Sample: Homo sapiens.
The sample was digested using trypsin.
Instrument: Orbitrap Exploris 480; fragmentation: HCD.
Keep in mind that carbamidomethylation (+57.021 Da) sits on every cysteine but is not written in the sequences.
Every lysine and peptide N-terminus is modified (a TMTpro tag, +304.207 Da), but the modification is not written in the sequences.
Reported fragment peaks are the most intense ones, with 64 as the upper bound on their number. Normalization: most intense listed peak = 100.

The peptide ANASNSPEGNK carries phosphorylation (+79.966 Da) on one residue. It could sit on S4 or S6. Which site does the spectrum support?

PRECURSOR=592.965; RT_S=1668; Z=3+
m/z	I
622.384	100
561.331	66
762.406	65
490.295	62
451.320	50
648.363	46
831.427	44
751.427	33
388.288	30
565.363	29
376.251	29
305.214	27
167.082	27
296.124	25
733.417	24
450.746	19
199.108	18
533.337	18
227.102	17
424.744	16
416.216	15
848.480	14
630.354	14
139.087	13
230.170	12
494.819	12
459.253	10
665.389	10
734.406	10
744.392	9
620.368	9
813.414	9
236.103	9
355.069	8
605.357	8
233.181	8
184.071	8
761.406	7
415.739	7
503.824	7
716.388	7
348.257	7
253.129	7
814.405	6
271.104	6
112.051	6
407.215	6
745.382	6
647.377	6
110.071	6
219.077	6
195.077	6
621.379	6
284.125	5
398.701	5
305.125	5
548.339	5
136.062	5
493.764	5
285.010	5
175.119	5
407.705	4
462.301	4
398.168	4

The modification is located at S6, i.e. ANASNS(ph)PEGNK. S6 fits b(4) at 648.363 and b(5) at 762.406; the alternative, S4, fails to.

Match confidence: 0.99
Assignments: 199.108 int(PE-CO), 227.102 int(PE), 284.125 int(PEG), 305.214 tag ion, 348.257 a(1), 376.251 b(1), 398.168 int(PEGN), 415.739 y(5)-H2O^2+, 424.744 y(5)^2+, 451.320 y(1), 459.253 y(6)-H3PO4^2+, 462.301 a(2), 490.295 b(2), 533.337 a(3), 548.339 y(2)-NH3, 561.331 b(3), 565.363 y(2), 605.357 y(3)-NH3, 620.368 a(4), 622.384 y(3), 630.354 b(4)-H2O, 648.363 b(4), 733.417 y(4)-H2O, 734.406 y(4)-NH3, 744.392 b(5)-H2O, 745.382 b(5)-NH3, 751.427 y(4), 762.406 b(5), 831.427 b(6)-H3PO4, 848.480 y(5)